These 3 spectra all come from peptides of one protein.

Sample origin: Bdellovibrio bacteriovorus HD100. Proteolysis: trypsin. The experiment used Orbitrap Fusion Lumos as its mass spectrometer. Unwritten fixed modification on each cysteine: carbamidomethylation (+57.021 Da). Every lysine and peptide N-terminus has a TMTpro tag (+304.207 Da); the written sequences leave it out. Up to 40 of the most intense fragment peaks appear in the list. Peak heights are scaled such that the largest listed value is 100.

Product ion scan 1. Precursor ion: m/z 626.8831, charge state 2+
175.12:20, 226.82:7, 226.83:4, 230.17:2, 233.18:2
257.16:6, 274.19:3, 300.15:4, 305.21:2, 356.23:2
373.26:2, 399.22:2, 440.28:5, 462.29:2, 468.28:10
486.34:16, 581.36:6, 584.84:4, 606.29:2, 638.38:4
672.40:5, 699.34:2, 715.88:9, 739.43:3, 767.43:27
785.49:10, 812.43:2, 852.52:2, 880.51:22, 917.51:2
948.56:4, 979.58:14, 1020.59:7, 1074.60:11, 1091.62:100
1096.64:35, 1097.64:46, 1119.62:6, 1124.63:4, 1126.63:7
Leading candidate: YIGELVVR
Certainty: 0.99
Runners-up: none in contention
Peak labels: 767.43 b4; 880.51 b5; 175.12 y1; 486.34 y4; 979.58 b6; 468.28 b1; 785.49 y7; 257.16 y2-NH3; 581.36 b2; 672.40 y6; 440.28 a1; 638.38 b3; 300.15 int IGE; 274.19 y2; 739.43 a4; 399.22 int GELV; 305.21 whole tag; 852.52 a5; 373.26 y3; 356.23 y3-NH3

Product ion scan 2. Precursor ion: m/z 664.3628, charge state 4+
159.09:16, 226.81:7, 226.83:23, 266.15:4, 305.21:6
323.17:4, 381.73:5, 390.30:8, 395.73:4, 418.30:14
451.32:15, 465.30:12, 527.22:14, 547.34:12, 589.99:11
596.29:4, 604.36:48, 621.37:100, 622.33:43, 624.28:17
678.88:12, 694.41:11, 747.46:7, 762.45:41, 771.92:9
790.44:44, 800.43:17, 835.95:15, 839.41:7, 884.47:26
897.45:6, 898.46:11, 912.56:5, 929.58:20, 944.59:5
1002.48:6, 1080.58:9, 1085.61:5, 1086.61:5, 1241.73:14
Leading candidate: IEGWPPAGWDPSQPPQKR
Certainty: 0.99
Runners-up: none in contention
Peak labels: 621.37 y8++; 604.36 b3; 790.44 b4; 622.33 y14+++; 762.45 a4; 884.47 y13++; 929.58 y5; 800.43 y11++; 624.28 int PPAGWD; 159.09 imm. W; 835.95 y12++; 1241.73 y8; 527.22 int PAGWD; 418.30 b1; 678.88 y9++; 465.30 y5++; 547.34 b2; 589.99 y13+++; 771.92 y10++; 390.30 a1; 305.21 whole tag; 912.56 y5-NH3; 323.17 int QPP; 266.15 int PPA

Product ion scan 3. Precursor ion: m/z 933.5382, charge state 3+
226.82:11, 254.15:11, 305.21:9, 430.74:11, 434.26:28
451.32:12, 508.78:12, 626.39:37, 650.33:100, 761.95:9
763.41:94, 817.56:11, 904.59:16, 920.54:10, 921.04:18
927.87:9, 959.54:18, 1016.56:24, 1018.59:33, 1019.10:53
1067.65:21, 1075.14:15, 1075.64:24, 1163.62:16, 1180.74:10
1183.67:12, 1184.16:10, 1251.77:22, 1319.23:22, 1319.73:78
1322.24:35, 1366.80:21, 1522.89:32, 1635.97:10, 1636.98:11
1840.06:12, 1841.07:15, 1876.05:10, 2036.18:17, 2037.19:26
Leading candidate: ETDLPVGFIGVDALYSPIRK
Certainty: 0.99
Runners-up: none in contention
Peak labels: 650.33 b3; 763.41 b4; 1019.10 y16++ 13C; 626.39 y8++; 1018.59 y16++; 1522.89 y11; 434.26 b1; 2037.19 y16 13C; 1075.64 y17++ 13C; 1016.56 b7; 1251.77 y8; 1067.65 y6; 1366.80 y9; 959.54 b6; 921.04 y14++ 13C; 2036.18 y16; 1163.62 b8; 904.59 y5; 1841.07 y14 13C; 1075.14 y17++; 1840.06 y14; 451.32 y1; 817.56 y4; 1636.98 y12 13C; 254.15 int PVG; 920.54 y14++; 1635.97 y12; 1180.74 y7; 305.21 whole tag; 761.95 y11++; 927.87 p-NH3+++

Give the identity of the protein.
DNA-directed RNA polymerase subunit alpha (rpoA, Q6MJ36).

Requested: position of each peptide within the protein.
ETDLPVGFIGVDALYSPIRK (164-183), YIGELVVR (281-288), IEGWPPAGWDPSQPPQKR (322-339).

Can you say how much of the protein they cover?
46/343 residues (13%).